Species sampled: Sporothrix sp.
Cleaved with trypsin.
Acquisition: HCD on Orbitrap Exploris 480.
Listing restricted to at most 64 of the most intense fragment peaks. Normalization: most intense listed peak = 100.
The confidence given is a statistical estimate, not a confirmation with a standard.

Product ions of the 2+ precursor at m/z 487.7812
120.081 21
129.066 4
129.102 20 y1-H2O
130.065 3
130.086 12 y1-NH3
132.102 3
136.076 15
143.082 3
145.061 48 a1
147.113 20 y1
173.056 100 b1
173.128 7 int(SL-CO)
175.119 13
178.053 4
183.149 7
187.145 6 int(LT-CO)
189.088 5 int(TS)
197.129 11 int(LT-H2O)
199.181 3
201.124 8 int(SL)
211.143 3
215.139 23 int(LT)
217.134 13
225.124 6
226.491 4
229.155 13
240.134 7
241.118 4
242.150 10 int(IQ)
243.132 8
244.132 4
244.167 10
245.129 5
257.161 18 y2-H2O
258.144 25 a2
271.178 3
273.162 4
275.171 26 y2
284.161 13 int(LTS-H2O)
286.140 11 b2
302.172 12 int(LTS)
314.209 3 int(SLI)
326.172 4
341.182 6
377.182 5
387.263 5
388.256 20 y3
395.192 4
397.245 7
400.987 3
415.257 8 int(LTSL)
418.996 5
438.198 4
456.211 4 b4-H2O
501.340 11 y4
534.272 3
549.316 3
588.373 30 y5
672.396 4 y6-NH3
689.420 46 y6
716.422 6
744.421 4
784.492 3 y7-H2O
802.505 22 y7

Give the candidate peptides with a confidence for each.
[Carbamyl]-ELTSLIQK (prob. 90%)